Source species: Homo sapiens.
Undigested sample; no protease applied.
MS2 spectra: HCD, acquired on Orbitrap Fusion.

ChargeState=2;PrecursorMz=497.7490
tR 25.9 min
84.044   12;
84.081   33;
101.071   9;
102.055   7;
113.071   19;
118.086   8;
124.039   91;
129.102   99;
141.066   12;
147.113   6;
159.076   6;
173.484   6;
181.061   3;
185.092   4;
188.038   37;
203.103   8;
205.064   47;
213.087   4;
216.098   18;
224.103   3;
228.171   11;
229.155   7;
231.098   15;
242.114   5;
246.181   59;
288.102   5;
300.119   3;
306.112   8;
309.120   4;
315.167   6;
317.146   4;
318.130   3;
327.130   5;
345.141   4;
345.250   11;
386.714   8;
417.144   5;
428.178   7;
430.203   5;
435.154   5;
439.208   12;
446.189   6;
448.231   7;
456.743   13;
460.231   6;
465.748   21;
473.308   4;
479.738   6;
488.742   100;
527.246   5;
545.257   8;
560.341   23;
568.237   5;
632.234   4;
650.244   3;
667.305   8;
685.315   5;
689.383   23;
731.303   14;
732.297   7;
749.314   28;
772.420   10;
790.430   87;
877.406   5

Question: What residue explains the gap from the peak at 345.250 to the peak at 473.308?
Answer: The peaks are 128.058 apart, matching glutamine (Q) with residue mass 128.059.

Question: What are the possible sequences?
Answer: GM[Oxidation]TESQVKV 99%

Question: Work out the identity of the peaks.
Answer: [(488.742, "p-H2O++"), (790.430, "y7+"), (246.181, "y2+"), (205.064, "b2+"), (84.081, "imm K-NH3"), (749.314, "b7+"), (560.341, "y5+"), (689.383, "y6+"), (465.748, "p-CH4SO++"), (216.098, "internal-SQ"), (231.098, "internal-TE"), (731.303, "b7-H2O+"), (141.066, "b2-CH4SO+"), (439.208, "b8++"), (84.044, "imm E-H2O"), (228.171, "y2-H2O+"), (345.250, "y3+"), (772.420, "y7-H2O+"), (101.071, "imm Q"), (306.112, "b3+"), (203.103, "internal-TE-CO"), (118.086, "y1+"), (386.714, "y7-H2O++"), (229.155, "y2-NH3+"), (102.055, "imm E"), (446.189, "internal-TESQ"), (315.167, "internal-SQV"), (460.231, "y8-H2O++"), (242.114, "b3-CH4SO+"), (327.130, "internal-ESQ-H2O"), (435.154, "b4+"), (685.315, "b7-CH4SO+"), (288.102, "b3-H2O+"), (877.406, "b8+"), (417.144, "b4-H2O+"), (430.203, "b8-H2O++"), (213.087, "internal-TE-H2O"), (632.234, "b6-H2O+"), (473.308, "y4+"), (345.141, "internal-ESQ"), (650.244, "b6+"), (300.119, "internal-TES-H2O"), (318.130, "internal-TES")]

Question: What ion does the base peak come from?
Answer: m/z 488.742 = p-H2O++; the whole peptide after loss of water.